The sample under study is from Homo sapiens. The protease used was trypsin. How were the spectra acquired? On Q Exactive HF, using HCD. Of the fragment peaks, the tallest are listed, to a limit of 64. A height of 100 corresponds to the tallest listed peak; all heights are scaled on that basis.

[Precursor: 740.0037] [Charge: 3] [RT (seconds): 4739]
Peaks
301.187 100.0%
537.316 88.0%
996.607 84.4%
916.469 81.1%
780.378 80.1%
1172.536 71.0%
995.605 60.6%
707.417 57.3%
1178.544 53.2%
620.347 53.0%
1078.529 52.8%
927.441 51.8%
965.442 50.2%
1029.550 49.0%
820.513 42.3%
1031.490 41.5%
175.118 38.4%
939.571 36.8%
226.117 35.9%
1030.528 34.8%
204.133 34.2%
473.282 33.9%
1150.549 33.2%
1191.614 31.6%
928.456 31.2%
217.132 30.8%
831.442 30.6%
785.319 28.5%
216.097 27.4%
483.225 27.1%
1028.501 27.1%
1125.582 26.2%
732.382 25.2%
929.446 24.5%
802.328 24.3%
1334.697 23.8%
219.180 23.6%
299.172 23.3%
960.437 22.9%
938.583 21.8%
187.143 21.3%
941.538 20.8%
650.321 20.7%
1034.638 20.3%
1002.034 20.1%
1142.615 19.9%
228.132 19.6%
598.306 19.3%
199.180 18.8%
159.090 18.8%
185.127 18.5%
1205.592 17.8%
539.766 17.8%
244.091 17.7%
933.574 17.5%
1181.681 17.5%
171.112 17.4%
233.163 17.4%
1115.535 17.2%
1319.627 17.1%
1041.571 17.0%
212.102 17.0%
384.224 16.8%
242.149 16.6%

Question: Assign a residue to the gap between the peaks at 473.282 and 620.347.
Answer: gap=147.065; residue=phenylalanine (F); residue mass=147.068

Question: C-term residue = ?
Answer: Arginine (R).

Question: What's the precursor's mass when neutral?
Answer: The expression (m/z − 1.00728) × 3 evaluates to 2216.989 Da.

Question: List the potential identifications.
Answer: SSSPNNTNPFGSTFC[+57.0215]FGLQR - secure

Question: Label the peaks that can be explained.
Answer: 175.118 y1 | 473.282 y4 | 620.347 y5 | 780.378 y6 | 927.441 y7 | 1028.501 y8 | 1115.535 y9 | 1172.536 y10 | 1319.627 y11 | 802.328 b8 | 244.091 b3-H2O | 785.319 b8-NH3 | 299.172 int(GLQ)

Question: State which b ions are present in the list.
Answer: b8.

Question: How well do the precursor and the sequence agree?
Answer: Calculation gives m/z 740.0042, hence an error of -0.7 ppm.

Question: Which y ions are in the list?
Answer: y1, y4, y5, y6, y7, y8, y9, y10 and y11.

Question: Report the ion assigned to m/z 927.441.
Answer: The annotation at m/z 927.441 is y7, which stands for the last 7 residues (FCFGLQR), charge 1+.